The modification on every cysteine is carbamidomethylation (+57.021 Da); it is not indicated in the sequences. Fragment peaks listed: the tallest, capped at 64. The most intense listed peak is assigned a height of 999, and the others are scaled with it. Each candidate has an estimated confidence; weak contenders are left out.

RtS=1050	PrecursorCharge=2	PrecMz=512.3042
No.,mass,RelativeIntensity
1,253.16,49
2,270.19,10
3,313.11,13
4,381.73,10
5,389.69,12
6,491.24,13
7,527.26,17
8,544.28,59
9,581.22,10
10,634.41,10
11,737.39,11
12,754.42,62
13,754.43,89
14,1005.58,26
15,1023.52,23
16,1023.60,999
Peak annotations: 270.19: b2, 381.73: b7++, 527.26: y5-NH3, 544.28: y5, 634.41: b6, 737.39: y7-NH3, 754.42: y7, 1023.60: precursor
Best candidate: LRPIPGQSR (confidence 90%)
Molecular formula: C44H78N16O12
Monoisotopic mass: 1022.5985 Da
Precursor error: -4.6 ppm
Matched intensity: 83%
Organism: Caulobacter vibrioides
Neutral mass: 1022.594 Da
Cleavage: one end was not made by the enzyme

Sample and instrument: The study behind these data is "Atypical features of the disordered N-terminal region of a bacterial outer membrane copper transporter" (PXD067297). The biological material was derived from Caulobacter vibrioides NA1000. Recorded for this sample: strain: NA1000; medium: PYE. The digest was prepared with trypsin. Acquired on timsTOF Pro.